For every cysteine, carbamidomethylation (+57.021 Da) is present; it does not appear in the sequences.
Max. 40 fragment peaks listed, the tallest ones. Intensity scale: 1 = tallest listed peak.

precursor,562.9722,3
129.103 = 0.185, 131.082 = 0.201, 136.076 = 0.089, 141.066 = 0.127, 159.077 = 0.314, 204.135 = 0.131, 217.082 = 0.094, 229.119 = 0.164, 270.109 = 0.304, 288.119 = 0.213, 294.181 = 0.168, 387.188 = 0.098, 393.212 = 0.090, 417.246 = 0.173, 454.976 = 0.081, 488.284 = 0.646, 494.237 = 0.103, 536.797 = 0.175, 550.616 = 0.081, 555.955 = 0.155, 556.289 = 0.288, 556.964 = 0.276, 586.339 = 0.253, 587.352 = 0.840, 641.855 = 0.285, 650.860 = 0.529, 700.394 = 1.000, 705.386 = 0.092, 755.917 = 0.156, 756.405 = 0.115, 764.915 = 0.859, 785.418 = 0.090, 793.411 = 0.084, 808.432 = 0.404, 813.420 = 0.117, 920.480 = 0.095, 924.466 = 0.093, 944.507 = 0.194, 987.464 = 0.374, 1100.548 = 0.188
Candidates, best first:
  ASEVEVKN(+0.98)EIVANVGK, confident
Formula: C72H123N19O27
Explained intensity: 85%
Backbone bonds with an ion: 11 of 15
From protein: Leucine-rich repeat flightless-interacting protein 1 (LRRFIP1, Q32MZ4)
Position in protein: 299-314
Neutral mass: 1685.895 Da
Explained peaks:
204.135: y2 +GK
417.246: y4 +NV
488.284: y5 +A
587.352: y6 +V
294.181: y6²⁺
944.507: y9 +N(+0.98)EI
586.339: y11²⁺ +VK
650.860: y12²⁺ +E
700.394: y13²⁺ +V
764.915: y14²⁺ +E
808.432: y15²⁺ +S
159.077: b2 +AS
288.119: b3 +E
387.188: b4 +V
987.464: b9
494.237: b9²⁺
1100.548: b10 +I
129.103: y1-H2O
641.855: y12-H2O²⁺
755.917: y14-H2O²⁺
756.405: y14-NH3²⁺
141.066: b2-H2O
270.109: b3-H2O
131.082: a2
556.964: parent-H2O³⁺
217.082: int SE
229.119: int EV

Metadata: Biological source: Homo sapiens. Enzyme used for proteolysis: trypsin. Which fragmentation method? HCD.